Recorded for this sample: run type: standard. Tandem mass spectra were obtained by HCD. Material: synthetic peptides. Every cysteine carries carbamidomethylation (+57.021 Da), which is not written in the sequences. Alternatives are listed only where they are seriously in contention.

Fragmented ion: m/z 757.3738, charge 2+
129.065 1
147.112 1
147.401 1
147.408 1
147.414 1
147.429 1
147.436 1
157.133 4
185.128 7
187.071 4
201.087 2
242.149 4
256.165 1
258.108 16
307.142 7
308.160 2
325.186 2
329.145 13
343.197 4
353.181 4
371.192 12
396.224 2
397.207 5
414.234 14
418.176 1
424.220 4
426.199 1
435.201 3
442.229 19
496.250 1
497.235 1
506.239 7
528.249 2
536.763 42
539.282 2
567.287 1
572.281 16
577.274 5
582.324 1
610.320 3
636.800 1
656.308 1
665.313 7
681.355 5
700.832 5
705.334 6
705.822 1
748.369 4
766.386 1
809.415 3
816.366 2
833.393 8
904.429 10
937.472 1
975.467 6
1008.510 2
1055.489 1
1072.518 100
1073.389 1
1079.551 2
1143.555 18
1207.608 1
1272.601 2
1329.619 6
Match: LAGEAPAAQQAAQCK
Conf.: 0.99
PTMs: only the fixed ones; Calculated monoisotopic mass: 1512.7355 Da; Precursor mass error: -1.6 ppm; Intensity explained: 94%; Bond coverage: 14 of 14; Order taken from the database: none
Marked peaks: int AG = 129.065, y1 = 147.112, a2 = 157.133, b2 = 185.128, int GE = 187.071, int EA = 201.087, b3 = 242.149, int AGE = 258.108, y2 = 307.142, int AGEA = 329.145, a4 = 343.197, b4-H2O = 353.181, b4 = 371.192, a5 = 414.234, y3-NH3 = 418.176, b5-H2O = 424.220, y3 = 435.201, b5 = 442.229, int PAAQQ = 496.250, y4 = 506.239, y10-NH3²⁺ = 528.249, y10²⁺ = 536.763, b6 = 539.282, int PAAQQA = 567.287, y11²⁺ = 572.281, y5 = 577.274, a7 = 582.324, b7 = 610.320, y12²⁺ = 636.800, y13-H2O²⁺ = 656.308, y13²⁺ = 665.313, b8 = 681.355, y14²⁺ = 700.832, y6 = 705.334, precursor-H2O²⁺ = 748.369, b9 = 809.415, y7-NH3 = 816.366, y7 = 833.393, y8 = 904.429, b10 = 937.472, y9 = 975.467, b11 = 1008.510, y10-NH3 = 1055.489, y10 = 1072.518, b12 = 1079.551, y11 = 1143.555, b13 = 1207.608, y12 = 1272.601, y13 = 1329.619